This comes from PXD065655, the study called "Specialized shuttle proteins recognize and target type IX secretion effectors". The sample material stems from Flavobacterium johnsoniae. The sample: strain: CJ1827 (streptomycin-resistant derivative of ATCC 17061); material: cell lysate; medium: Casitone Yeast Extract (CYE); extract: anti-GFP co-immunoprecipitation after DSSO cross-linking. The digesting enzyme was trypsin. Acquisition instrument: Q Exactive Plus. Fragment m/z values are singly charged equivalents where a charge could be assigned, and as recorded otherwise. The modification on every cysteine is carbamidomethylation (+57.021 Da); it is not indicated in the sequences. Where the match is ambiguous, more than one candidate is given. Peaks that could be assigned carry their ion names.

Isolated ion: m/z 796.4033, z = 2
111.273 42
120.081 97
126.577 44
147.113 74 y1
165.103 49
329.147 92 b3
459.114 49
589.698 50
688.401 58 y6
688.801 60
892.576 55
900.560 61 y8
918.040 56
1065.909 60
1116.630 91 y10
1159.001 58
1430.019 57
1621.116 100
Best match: VNDM(+15.99)TDVIDNALKK (0.90)
Modifications: oxidation on M4
Chemical formula: C66H114N18O25S
Monoisotopic mass: 1590.7923 Da
Precursor error: -0.2 ppm
Explained intensity: 33%
Cleavages seen: 5 of 13
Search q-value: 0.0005
Measured neutral mass: 1590.792 Da
Order not shown by the fragments: V1-D3, T5-D6, V7-I8, D9-K13